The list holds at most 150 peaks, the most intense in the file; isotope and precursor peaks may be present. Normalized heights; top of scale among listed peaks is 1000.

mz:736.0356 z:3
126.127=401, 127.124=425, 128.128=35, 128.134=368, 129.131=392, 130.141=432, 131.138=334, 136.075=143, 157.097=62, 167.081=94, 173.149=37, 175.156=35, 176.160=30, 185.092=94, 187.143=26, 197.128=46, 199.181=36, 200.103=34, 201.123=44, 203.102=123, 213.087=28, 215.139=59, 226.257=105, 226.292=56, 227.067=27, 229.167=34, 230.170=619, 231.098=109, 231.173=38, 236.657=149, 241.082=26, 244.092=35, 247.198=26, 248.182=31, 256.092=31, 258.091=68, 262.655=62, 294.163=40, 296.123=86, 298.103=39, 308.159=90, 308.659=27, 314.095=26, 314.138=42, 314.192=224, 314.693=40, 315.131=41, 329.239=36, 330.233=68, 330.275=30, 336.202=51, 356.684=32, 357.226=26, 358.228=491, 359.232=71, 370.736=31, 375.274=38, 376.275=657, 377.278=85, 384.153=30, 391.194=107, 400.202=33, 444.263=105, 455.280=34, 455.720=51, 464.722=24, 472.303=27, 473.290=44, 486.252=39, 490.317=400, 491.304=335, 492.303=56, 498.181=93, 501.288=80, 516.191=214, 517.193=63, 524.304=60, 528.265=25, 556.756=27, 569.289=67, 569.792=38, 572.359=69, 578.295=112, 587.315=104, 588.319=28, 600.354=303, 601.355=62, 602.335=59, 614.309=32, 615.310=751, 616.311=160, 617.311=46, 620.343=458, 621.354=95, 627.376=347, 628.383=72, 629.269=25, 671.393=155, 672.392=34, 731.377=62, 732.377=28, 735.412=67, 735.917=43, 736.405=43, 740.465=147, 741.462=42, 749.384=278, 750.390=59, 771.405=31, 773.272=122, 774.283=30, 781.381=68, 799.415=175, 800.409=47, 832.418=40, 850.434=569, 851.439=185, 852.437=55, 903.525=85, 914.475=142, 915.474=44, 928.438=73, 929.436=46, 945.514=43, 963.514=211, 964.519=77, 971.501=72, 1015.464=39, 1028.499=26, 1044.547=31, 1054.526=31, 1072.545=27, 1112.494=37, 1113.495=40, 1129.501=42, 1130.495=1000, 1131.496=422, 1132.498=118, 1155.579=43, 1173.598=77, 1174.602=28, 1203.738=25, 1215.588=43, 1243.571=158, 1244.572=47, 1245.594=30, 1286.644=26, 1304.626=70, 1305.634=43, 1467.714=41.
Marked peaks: 126.127 -> reporter ion, 127.124 -> reporter ion, 128.128 -> reporter ion, 128.134 -> reporter ion, 129.131 -> reporter ion, 130.141 -> reporter ion, 131.138 -> reporter ion, 157.097 -> internal PS-CO, 167.081 -> internal PS-H2O, 185.092 -> internal PS, 187.143 -> internal IT-CO, 197.128 -> internal IT-H2O, 203.102 -> internal TE-CO, 213.087 -> internal TE-H2O, 215.139 -> internal IT, 230.170 -> cleaved tag, 231.098 -> internal TE, 231.173 -> cleaved tag iso1, 258.091 -> internal PC(+57.02), 330.233 -> a_1, 358.228 -> b_1, 359.232 -> b_1 iso1, 376.275 -> y_1, 377.278 -> y_1 iso1, 455.280 -> b_2, 473.290 -> y_2-H2O, 491.304 -> y_2, 492.303 -> y_2 iso1, 516.191 -> internal PSESD, 517.193 -> internal PSESD iso1, 587.315 -> a_3, 588.319 -> a_3 iso1, 602.335 -> y_3-H2O, 615.310 -> b_3, 616.311 -> b_3 iso1, 617.311 -> b_3 iso2, 620.343 -> y_3, 731.377 -> y_4-H2O, 732.377 -> y_4-H2O iso1, 749.384 -> y_4, 750.390 -> y_4 iso1, 781.381 -> b_5-H2O, 832.418 -> y_5-H2O, 850.434 -> y_5, 851.439 -> y_5 iso1, 852.437 -> y_5 iso2, 928.438 -> b_6, 929.436 -> b_6 iso1, 945.514 -> y_6-H2O, 963.514 -> y_6, 964.519 -> y_6 iso1, 1015.464 -> b_7, 1112.494 -> b_8-H2O, 1113.495 -> b_8-H2O iso1, 1130.495 -> b_8, 1131.496 -> b_8 iso1, 1132.498 -> b_8 iso2, 1215.588 -> a_9, 1243.571 -> b_9, 1244.572 -> b_9 iso1
Candidates:
* (+229.16)-QPC(+57.02)PSESDIITEEDK(+229.16) (confidence 0.99)
Mods: a TMT 6/10/11-plex tag on the N-terminus, carbamidomethylation on C3 and a TMT 6/10/11-plex tag on K15; Chemical formula: C87[13C]8H154N20[15N]2O35S; Precursor error: -1.2 ppm; Matched intensity: 65%; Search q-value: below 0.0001; From protein: PC4 and SFRS1-interacting protein (PSIP1, O75475); Protein's organism: Homo sapiens; Precursor neutral mass: 2205.085 Da; Order taken from the database: P4-E6

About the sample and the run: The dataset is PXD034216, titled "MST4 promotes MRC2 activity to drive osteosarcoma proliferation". Sample origin: Homo sapiens. The peptides result from digestion with trypsin. The instrument was Orbitrap Fusion, and the fragmentation method was HCD.